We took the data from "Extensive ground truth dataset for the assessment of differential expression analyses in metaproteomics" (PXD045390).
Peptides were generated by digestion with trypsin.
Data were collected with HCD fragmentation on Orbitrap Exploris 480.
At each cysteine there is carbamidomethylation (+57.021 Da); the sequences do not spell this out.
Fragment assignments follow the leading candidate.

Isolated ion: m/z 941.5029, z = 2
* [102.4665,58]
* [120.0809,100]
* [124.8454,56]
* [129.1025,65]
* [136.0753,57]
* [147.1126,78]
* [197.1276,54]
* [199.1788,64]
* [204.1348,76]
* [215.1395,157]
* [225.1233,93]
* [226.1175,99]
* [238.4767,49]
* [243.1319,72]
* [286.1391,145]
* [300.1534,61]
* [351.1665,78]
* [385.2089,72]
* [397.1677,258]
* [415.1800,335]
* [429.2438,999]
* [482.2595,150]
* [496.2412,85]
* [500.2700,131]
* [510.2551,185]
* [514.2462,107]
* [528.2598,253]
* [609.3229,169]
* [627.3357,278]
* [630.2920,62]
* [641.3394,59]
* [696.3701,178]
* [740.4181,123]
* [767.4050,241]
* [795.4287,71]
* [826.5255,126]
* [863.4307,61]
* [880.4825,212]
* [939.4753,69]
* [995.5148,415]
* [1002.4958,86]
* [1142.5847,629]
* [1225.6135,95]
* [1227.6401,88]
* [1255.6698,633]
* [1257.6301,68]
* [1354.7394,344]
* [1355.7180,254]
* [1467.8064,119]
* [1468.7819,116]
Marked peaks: 120.08 -> F immonium, 129.10 -> y1-H2O, 147.11 -> y1, 204.13 -> y2, 215.14 -> a2, 225.12 -> b2-H2O, 226.12 -> internal-PQ, 243.13 -> b2, 286.14 -> internal-LGD, 300.15 -> b3, 385.21 -> internal-GDIV, 397.17 -> b4-H2O, 415.18 -> b4, 429.24 -> y4, 500.27 -> a5, 510.26 -> b5-H2O, 528.26 -> b5, 609.32 -> b6-H2O, 627.34 -> b6, 696.37 -> y7, 740.42 -> b7, 767.41 -> y8, 880.48 -> y9, 995.51 -> y10, 1002.50 -> b9, 1142.58 -> y11, 1255.67 -> y12, 1354.74 -> y13, 1467.81 -> y14
Call: ELGDIVLFDIAD[-18.0106]GIPQGK, 0.85
Modified residues: dehydration on D12
Calculated monoisotopic mass: 1880.9884 Da
Error: +1.5 ppm
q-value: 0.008